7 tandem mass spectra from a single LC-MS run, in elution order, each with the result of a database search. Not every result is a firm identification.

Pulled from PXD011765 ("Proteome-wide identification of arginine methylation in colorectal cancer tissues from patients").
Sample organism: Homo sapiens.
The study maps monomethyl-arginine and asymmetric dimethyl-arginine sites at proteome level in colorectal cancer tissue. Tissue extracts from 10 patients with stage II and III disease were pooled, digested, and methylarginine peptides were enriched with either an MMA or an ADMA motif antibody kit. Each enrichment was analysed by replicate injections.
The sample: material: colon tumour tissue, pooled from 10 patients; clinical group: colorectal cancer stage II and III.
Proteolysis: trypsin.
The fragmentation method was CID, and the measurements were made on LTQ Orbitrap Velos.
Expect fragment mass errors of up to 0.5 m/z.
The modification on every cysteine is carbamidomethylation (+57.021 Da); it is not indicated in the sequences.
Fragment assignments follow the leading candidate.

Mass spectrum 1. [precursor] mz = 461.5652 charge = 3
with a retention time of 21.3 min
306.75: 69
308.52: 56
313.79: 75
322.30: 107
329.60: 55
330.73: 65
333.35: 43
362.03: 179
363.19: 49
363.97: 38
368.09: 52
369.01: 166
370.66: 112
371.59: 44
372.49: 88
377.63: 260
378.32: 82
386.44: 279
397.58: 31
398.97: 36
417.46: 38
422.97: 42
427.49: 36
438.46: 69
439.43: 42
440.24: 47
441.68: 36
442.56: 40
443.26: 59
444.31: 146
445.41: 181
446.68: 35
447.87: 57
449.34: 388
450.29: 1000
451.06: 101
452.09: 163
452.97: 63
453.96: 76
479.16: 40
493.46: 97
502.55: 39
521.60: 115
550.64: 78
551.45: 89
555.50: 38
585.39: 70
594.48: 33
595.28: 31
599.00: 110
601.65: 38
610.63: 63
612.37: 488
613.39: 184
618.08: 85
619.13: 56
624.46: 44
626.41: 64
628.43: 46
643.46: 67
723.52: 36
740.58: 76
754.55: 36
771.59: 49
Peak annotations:
322.30,b6++
362.03,y3 or y6-H2O++
370.66,y6++
386.44,b7++ or a3
449.34,y4
599.00,y11++
612.37,y5
613.39,y5 13C
643.46,b6
771.59,b7
Proposed peptide: WGR[Methyl]GTAQYSSQK
Chance of being right: 99%
Molecular formula: C60H91N19O19
Monoisotopic mass: 1381.6739 Da
Bond coverage: 4 of 11
Observed mass: 1381.674 Da

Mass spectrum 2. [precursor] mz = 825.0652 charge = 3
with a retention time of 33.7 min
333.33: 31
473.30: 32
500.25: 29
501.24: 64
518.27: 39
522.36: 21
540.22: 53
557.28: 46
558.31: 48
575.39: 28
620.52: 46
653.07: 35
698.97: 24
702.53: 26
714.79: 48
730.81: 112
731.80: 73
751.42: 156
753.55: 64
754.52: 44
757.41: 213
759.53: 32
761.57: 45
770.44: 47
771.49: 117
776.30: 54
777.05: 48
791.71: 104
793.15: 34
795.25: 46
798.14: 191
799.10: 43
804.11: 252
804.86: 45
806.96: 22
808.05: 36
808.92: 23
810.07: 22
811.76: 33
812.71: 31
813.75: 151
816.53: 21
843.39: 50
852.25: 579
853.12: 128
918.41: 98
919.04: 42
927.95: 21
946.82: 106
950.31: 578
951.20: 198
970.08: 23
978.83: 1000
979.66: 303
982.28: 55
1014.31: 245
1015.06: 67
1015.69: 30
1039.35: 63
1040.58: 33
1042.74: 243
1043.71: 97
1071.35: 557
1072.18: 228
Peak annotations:
500.25,b6-H2O
501.24,b6-NH3
518.27,b6
557.28,b7-H2O
702.53,y14++
730.81,y15++
757.41,y25+++
771.49,b17++ or b9
852.25,y18++
918.41,b21-H2O++
950.31,y20++
978.83,y21++
1014.31,y22++
1042.74,y23++
1071.35,y24++
Proposed peptide: FGQGGAGPVGGQGPR[Methyl]GM[Oxidation]GPGTPAGYGR
Chance of being right: 80%
Runners-up: FGQGGAGPVGGQGPRGM[Oxidation]GPGTPAGYGR[Methyl] (10%)
Observed mass: 2472.174 Da

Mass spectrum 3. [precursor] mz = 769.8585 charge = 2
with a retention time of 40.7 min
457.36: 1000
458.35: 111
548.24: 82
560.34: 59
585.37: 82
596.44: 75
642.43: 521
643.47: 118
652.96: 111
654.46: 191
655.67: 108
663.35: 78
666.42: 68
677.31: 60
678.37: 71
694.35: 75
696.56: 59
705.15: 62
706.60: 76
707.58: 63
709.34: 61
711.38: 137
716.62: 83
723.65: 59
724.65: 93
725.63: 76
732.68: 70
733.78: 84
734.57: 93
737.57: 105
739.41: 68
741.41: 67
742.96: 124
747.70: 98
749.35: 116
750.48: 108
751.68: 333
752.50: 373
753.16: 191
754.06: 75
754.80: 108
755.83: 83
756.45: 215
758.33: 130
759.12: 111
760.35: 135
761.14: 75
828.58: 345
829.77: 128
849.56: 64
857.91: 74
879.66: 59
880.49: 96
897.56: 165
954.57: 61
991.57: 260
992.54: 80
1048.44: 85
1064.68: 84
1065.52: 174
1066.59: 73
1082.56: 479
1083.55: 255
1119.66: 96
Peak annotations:
457.36,y4
458.35,y4 13C
548.24,b5
560.34,y9++
585.37,y5
642.43,y6
643.47,y6 13C
652.96,y11++
694.35,b6-NH3
711.38,b6
734.57,y12++
828.58,y7
829.77,y7 13C
880.49,b7-NH3
897.56,b7
954.57,b8
991.57,y8
992.54,y8 13C
1065.52,b9-NH3
1066.59,b9-NH3 13C
1082.56,b9
1083.55,b9 13C
1119.66,y9
Proposed peptide: AYGQQYWGQPGNR[Methyl]
Chance of being right: 99%
Molecular formula: C69H95N21O20
Monoisotopic mass: 1537.7062 Da
Bond coverage: 8 of 12
Observed mass: 1537.702 Da

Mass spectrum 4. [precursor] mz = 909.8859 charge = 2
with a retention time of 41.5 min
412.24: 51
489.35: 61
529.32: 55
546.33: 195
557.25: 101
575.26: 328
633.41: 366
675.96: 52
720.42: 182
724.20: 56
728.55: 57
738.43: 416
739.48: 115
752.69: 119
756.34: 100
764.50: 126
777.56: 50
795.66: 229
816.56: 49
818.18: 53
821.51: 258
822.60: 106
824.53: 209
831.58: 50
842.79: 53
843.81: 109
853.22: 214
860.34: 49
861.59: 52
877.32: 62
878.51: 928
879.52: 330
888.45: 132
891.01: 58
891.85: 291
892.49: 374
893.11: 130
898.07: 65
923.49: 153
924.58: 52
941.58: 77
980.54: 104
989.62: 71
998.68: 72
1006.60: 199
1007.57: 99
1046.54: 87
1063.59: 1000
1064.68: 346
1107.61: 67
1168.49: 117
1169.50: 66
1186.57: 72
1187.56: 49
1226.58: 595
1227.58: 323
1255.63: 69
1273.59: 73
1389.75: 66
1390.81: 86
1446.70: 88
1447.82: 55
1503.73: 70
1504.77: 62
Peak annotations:
412.24,b7-H2O
489.35,y4
529.32,y5-NH3
546.33,y5
575.26,b8-H2O
633.41,y6
728.55,a9
738.43,b9-H2O
739.48,b9-H2O 13C
752.69,y15++
756.34,b9
764.50,y7
821.51,y8
822.60,y8 13C
824.53,y17++
853.22,y18++
861.59,y9-NH3
878.51,y9
879.52,y9 13C
923.49,b11-H2O
941.58,b11
980.54,b12-H2O
989.62,y10-NH3
1006.60,y10
1007.57,y10 13C
1046.54,y11-NH3
1063.59,y11
1064.68,y11 13C
1168.49,b14-H2O
1186.57,b14
1187.56,b14 13C
1226.58,y12
1227.58,y12 13C
1255.63,b15-H2O
1273.59,b15
1389.75,y13
1446.70,y14
1447.82,y14 13C
1503.73,y15
1504.77,y15 13C
Proposed peptide: GGGGSGGYYGQGGMSGGGWR[Methyl]
Chance of being right: 99%
Molecular formula: C76H107N25O26S
Monoisotopic mass: 1817.7540 Da
Bond coverage: 14 of 19
Observed mass: 1817.757 Da

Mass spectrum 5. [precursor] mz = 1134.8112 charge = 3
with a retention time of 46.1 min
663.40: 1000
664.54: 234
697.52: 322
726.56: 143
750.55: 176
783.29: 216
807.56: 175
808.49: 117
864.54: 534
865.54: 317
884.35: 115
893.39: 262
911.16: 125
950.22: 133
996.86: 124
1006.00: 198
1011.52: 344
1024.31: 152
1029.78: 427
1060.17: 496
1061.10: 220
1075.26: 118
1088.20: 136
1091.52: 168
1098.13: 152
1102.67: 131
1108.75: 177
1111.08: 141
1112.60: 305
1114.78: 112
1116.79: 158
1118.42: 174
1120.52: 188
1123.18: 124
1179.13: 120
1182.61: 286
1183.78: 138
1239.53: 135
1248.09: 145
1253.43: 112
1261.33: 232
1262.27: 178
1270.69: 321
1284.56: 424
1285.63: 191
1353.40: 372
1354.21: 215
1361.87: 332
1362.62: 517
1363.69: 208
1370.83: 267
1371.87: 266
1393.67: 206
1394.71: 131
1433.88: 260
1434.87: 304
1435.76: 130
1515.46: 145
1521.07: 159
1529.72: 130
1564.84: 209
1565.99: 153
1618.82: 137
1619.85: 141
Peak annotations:
663.40,y7
664.54,y7 13C
697.52,y16++
750.55,y8
807.56,y9
808.49,y9 13C
864.54,y10 or y20++
911.16,b19-H2O++
950.22,y22++
1011.52,y11
1029.78,y34+++
1060.17,y24++
1111.08,b25++
1112.60,b12
1182.61,y13
1183.78,y13 13C
1239.53,y14
1248.09,y28++
1284.56,b14
1285.63,b14 13C
1361.87,y30++
1370.83,b31++
1393.67,y16
1394.71,y16 13C
1433.88,y32++
1515.46,y33++
1564.84,y19
1565.99,y19 13C
1618.82,b17
1619.85,b17 13C
Proposed peptide: GGSDGYGSGR[Methyl]GFGDGYNGYGGGPGGGNFGGSPGYGGGR
Chance of being right: 90%
Molecular formula: C144H196N46O52
Monoisotopic mass: 3401.4107 Da
Bond coverage: 17 of 37
Observed mass: 3401.412 Da

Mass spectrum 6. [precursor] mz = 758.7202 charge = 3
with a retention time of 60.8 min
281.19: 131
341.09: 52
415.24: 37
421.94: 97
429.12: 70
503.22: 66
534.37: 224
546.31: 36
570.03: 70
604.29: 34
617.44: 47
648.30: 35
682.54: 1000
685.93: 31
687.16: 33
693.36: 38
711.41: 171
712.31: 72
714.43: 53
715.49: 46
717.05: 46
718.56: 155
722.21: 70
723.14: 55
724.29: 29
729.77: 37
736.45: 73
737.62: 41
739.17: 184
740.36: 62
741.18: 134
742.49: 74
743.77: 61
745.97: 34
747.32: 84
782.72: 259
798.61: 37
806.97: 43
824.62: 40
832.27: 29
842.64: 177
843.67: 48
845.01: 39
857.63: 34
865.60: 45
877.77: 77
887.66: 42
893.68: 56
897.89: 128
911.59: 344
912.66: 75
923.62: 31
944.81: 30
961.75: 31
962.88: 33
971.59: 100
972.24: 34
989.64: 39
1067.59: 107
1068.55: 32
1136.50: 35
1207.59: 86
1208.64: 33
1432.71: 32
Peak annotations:
415.24,y3-NH3
421.94,y8++
534.37,y10++
546.31,y5
570.03,y11++
617.44,y6
682.54,y13++
693.36,b7-H2O
711.41,b7
712.31,b7 13C
717.05,b14++
739.17,y14++
782.72,y15++
798.61,b8
832.27,y16++
842.64,y8
843.67,y8 13C
911.59,b9
912.66,b9 13C
944.81,y19++
1067.59,y10
1068.55,y10 13C
1136.50,b11
1207.59,b12
1208.64,b12 13C
1432.71,b14
Proposed peptide: WAEGPAVSLPQAPQPQAGGWGR[Methyl]
Chance of being right: 90%
Molecular formula: C103H152N30O29
Monoisotopic mass: 2273.1341 Da
Bond coverage: 10 of 21
Observed mass: 2273.139 Da

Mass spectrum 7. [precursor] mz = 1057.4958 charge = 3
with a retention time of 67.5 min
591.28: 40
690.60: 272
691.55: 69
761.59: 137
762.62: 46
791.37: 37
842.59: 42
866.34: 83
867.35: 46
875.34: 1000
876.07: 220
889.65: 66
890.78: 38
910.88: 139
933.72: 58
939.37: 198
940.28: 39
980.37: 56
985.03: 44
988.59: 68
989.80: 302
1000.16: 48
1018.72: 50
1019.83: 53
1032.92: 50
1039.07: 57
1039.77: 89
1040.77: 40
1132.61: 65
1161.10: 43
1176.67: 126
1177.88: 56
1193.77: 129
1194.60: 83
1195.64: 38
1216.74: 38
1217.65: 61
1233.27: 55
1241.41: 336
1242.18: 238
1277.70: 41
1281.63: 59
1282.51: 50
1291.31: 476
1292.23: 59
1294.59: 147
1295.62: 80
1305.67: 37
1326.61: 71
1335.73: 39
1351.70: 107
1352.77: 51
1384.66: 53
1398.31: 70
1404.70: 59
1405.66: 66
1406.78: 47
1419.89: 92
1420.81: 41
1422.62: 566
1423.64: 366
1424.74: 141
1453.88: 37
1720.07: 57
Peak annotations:
591.28,b5
690.60,y6
691.55,y6 13C
761.59,y7
762.62,y7 13C
866.34,y16-H2O++ or y16-NH3++
875.34,y16++
889.65,y8
890.78,y8 13C
910.88,y17++
933.72,b17++
939.37,y18++
989.80,y19++
1018.72,y9
1039.07,y20++
1132.61,b21-H2O++
1176.67,y11
1193.77,b10
1194.60,b10 13C
1241.41,b23++
1277.70,b11-NH3
1294.59,b11
1295.62,b11 13C
1305.67,y12
1351.70,b12
1352.77,b12 13C
1404.70,b13-H2O
1405.66,b13-NH3
1406.78,b13-NH3 13C
1419.89,b26++
1422.62,b13
1423.64,b13 13C
Proposed peptide: EFQDAPYNEVTGAPAQFEGTEQAPFLGSR[Methyl]
Chance of being right: 99%
Molecular formula: C141H204N36O48
Monoisotopic mass: 3169.4629 Da
Bond coverage: 13 of 28
Observed mass: 3169.466 Da